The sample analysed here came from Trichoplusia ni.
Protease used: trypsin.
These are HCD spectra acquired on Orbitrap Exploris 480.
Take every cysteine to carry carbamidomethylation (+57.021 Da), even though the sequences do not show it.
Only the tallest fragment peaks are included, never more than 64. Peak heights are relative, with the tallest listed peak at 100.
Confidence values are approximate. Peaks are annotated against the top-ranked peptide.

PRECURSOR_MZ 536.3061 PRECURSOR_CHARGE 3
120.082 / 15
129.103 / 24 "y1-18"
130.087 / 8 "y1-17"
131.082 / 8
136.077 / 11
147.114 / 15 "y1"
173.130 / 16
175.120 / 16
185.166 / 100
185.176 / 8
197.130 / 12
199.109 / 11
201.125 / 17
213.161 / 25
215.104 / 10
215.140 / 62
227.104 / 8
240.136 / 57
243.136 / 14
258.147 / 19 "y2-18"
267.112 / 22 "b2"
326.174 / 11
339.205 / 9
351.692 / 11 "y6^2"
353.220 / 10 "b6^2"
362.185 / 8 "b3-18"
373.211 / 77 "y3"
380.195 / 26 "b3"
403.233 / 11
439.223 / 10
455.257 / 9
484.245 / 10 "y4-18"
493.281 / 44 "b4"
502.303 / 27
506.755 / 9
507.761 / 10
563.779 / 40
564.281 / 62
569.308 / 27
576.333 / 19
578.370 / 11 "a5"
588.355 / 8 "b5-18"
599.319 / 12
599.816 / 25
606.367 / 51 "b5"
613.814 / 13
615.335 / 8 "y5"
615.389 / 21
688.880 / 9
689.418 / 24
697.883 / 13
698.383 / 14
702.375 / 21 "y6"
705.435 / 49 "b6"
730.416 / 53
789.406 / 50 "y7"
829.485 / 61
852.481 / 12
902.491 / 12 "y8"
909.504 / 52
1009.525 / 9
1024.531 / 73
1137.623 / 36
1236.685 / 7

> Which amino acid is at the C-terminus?
Lysine, symbol K.

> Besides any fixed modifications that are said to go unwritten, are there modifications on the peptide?
No, none to report.

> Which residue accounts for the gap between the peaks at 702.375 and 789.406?
With a residue mass of 87.032, serine (S) matches the gap of 87.031.

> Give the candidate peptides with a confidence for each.
EHLLIVISSIEPEK
Confidence in the match: 98%

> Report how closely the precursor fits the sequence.
Computed m/z 536.3065, giving -0.8 ppm error.

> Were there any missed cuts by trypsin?
There are none.

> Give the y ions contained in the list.
y1, y3, y5, y6, y7 and y8.

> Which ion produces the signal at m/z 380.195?
That's b3 at m/z 380.195, in other words the first 3 residues (EHL), charge 1+.